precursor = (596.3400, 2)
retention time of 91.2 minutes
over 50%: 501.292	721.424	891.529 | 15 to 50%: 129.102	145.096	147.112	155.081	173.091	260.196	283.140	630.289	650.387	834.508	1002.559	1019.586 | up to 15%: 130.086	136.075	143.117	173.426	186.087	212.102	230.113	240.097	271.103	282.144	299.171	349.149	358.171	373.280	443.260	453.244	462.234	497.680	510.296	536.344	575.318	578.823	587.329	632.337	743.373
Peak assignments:
mz,ion
147.112,y1+
260.196,y2+
373.280,y3+
536.344,y4+
650.387,y5+
721.424,y6+
834.508,y7+
891.529,y8+
1019.586,y9+
510.296,y9++
173.091,b2+
358.171,b4+
129.102,y1-H2O+
130.086,y1-NH3+
1002.559,y9-NH3+
155.081,b2-H2O+
283.140,b3-H2O+
453.244,b5-H2O+
145.096,a2+
587.329,precursor-H2O++
186.087,internal QG
212.102,internal TQ-H2O
230.113,internal TQ
299.171,internal QGL
349.149,internal ANY
462.234,internal LANY
136.075,Y immonium
Proposed sequence: ATQGLANYIIK (99%)
Mods: none
Chemical formula: C54H90N14O16
Theoretical neutral mass: 1190.6659 Da
Precursor error: -0.4 ppm
Neutral mass: 1190.665 Da
Order taken from the database: A1-T2

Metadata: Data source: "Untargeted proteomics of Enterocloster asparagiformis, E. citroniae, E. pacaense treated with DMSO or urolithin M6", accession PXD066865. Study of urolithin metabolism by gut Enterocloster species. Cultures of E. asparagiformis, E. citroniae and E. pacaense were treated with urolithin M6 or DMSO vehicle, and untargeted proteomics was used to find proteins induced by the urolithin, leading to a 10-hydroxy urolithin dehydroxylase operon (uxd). Anaerobic cultures treated 4 h with 50 µM urolithin M6 or DMSO; cells pelleted, PBS-washed, sonicated in Tris/NaCl lysis buffer with protease inhibitors; soluble proteins analysed by untargeted LC-MS/MS on an Orbitrap Fusion. Sample conditions: material: cell lysate; treatment: vehicle (DMSO); time: 4 h. Proteolysis: trypsin. The mass spectrometer was Orbitrap Fusion.